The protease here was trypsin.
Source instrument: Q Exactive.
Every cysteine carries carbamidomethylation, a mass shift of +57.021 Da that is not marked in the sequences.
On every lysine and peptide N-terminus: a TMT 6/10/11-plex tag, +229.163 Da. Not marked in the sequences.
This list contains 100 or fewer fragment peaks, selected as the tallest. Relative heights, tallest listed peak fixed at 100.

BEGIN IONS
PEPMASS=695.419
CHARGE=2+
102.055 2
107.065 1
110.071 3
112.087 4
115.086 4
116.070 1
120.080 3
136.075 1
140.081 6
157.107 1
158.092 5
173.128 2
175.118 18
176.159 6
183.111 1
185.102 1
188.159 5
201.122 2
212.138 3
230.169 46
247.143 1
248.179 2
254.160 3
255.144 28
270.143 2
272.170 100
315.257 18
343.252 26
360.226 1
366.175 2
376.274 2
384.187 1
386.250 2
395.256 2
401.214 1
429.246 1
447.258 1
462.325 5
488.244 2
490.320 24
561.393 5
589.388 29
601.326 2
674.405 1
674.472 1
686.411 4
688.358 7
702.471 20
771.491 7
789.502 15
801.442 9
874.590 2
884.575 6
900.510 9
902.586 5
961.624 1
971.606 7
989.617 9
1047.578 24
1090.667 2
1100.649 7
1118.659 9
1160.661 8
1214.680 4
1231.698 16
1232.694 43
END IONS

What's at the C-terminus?
Arginine, symbol R.

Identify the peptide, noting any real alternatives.
- LFVISLSEPR - almost certain

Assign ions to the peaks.
immonium E (102.055), immonium R-NH3 (112.087), immonium F (120.080), y1-H2O (157.107), y1-NH3 (158.092), int. IS-CO (173.128), y1 (175.118), int. IS-H2O (183.111), int. IS (201.122), whole tag (230.169), int. FV (247.143), y2-H2O (254.160), y2-NH3 (255.144), y2 (272.170), a1 (315.257), b1 (343.252), int. FVI (360.226), y3-NH3 (384.187), y3 (401.214), int. FVIS (447.258), a2 (462.325), y4 (488.244), b2 (490.320), a3 (561.393), b3 (589.388), y5 (601.326), a4 (674.472), precursor-H2O++ (686.411), y6 (688.358), b4 (702.471), b5-H2O (771.491), b5 (789.502), y7 (801.442), a6 (874.590), b6-H2O (884.575), y8 (900.510), b6 (902.586), a7 (961.624), b7-H2O (971.606), b7 (989.617), y9 (1047.578), a8 (1090.667), b8-H2O (1100.649), b8 (1118.659)

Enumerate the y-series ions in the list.
y1, y2, y3, y4, y5, y6, y7, y8 and y9.

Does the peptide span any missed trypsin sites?
Missed sites: 0.

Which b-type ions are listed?
b1, b2, b3, b4, b5, b6, b7 and b8.